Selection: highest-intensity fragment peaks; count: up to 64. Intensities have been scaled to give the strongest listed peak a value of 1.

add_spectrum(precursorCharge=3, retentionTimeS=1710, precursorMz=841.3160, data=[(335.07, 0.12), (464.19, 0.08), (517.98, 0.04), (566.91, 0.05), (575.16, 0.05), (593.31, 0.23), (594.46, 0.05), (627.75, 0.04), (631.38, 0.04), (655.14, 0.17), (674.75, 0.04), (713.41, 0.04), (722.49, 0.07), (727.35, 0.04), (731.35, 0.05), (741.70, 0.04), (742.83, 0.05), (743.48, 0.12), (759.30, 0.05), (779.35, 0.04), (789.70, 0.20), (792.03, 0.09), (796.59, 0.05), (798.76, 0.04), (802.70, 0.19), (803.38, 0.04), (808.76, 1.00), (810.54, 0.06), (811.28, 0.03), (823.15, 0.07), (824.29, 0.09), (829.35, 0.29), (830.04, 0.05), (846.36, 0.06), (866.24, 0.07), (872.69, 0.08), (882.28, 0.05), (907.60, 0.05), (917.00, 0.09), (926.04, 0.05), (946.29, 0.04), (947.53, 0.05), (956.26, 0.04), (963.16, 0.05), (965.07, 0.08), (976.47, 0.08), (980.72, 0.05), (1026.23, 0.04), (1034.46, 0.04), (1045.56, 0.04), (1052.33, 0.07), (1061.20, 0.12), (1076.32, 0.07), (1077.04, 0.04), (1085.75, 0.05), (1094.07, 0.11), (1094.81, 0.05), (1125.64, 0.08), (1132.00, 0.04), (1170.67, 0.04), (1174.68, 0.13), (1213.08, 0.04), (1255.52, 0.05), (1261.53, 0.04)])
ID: SPTPSTTSSPC[+57.0215]ASEADS[+79.9663]GEEEC[+57.0215]R
Estimated confidence: strong
Mods: carbamidomethylation on C11, phosphorylation on S17 and carbamidomethylation on C22 | Error: +0.1 ppm | Explained intensity: 44% | Bond coverage: 11 of 22 | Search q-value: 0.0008 | Source protein: Protein phosphatase Slingshot homolog 2 (Ssh2, Q5SW75) | Protein positions: 9-31 | Order taken from the database: S1-T6, P10-A12, S13-A15, G18-E19, C22-R23
Assignments: 335.07 (y(2)), 464.19 (y(3)), 517.98 (y(9)-H3PO4^2), 593.31 (y(4)), 594.46 (y(4) iso1), 674.75 (y(11)^2), 759.30 (b(8)), 779.35 (y(6)), 808.76 (precursor-H3PO4^3), 846.36 (b(9)), 872.69 (b(17)^2), 882.28 (y(15)^2), 926.04 (y(16)^2), 946.29 (y(7)), 976.47 (y(17)^2), 1034.46 (y(9)-H3PO4), 1045.56 (b(21)-H3PO4^2), 1061.20 (y(8)), 1125.64 (b(22)-H3PO4^2), 1174.68 (b(22)^2 or b(12))

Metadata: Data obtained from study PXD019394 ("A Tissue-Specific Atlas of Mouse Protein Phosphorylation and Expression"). The analysed material came from Mus musculus. Recorded for this sample: run type: fraction series; material: testis; extract: phosphopeptides, SCX-IMAC enrichment; fraction: 4. The proteins were cleaved with trypsin. Acquired on LTQ Orbitrap with CID. MS2 resolution: low (0.5 m/z tolerance).